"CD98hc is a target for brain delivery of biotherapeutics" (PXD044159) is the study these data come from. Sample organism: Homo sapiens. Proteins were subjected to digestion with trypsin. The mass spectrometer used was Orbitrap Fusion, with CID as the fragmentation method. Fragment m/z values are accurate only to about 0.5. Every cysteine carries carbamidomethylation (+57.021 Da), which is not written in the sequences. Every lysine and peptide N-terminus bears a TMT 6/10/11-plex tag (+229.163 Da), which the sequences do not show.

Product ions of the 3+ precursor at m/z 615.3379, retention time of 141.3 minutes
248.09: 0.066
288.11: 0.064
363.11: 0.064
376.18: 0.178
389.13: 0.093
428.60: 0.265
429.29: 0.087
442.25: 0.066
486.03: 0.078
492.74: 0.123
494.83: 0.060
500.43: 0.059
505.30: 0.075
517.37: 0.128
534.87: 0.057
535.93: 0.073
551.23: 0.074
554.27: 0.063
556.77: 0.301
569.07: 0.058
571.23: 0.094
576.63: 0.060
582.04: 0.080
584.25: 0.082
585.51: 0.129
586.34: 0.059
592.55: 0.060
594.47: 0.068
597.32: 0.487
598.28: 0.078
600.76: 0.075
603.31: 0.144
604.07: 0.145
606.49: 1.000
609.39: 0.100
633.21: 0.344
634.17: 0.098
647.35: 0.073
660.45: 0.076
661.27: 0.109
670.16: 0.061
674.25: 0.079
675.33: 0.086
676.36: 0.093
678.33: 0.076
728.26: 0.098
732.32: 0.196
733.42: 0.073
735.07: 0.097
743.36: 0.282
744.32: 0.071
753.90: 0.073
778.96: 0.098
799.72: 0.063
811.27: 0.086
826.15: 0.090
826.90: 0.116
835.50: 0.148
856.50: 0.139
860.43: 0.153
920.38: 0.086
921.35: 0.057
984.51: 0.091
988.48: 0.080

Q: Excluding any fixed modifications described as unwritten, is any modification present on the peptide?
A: No, none.

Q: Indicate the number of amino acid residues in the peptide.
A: Number of residues: 14.

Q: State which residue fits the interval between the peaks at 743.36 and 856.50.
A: The difference is 113.14, which corresponds to leucine or isoleucine (L/I), residue mass 113.08.

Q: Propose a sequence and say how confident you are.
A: DSPTILQQVDETLR
ID confidence: 0.99

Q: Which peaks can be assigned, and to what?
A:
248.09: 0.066 ?
288.11: 0.064 y2
363.11: 0.064 ?
376.18: 0.178 ?
389.13: 0.093 y3
428.60: 0.265 ?
429.29: 0.087 ?
442.25: 0.066 ?
486.03: 0.078 ?
492.74: 0.123 b7^2
494.83: 0.060 y8^2
500.43: 0.059 ?
505.30: 0.075 ?
517.37: 0.128 ?
534.87: 0.057 ?
535.93: 0.073 ?
551.23: 0.074 y9^2
554.27: 0.063 ?
556.77: 0.301 b8^2
569.07: 0.058 ?
571.23: 0.094 ?
576.63: 0.060 ?
582.04: 0.080 ?
584.25: 0.082 ?
585.51: 0.129 ?
586.34: 0.059 ?
592.55: 0.060 ?
594.47: 0.068 ?
597.32: 0.487 b9-18^2
598.28: 0.078 ?
600.76: 0.075 ?
603.31: 0.144 ?
604.07: 0.145 ?
606.49: 1.000 b9^2
609.39: 0.100 precursor-18^3
633.21: 0.344 y5
634.17: 0.098 y5+i
647.35: 0.073 ?
660.45: 0.076 ?
661.27: 0.109 ?
670.16: 0.061 ?
674.25: 0.079 ?
675.33: 0.086 ?
676.36: 0.093 ?
678.33: 0.076 ?
728.26: 0.098 b11^2
732.32: 0.196 y6
733.42: 0.073 y6+i
735.07: 0.097 ?
743.36: 0.282 b5
744.32: 0.071 b5+i
753.90: 0.073 ?
778.96: 0.098 b12^2
799.72: 0.063 ?
811.27: 0.086 ?
826.15: 0.090 ?
826.90: 0.116 ?
835.50: 0.148 b13^2
856.50: 0.139 b6
860.43: 0.153 y7
920.38: 0.086 ?
921.35: 0.057 ?
984.51: 0.091 b7
988.48: 0.080 y8

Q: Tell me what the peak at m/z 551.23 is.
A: What appears at m/z 551.23 is y9^2, namely the last 9 residues (LQQVDETLR), charge 2+.

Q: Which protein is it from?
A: Protein OSCP1 (OSCP1, Q8WVF1), residues 138 to 151.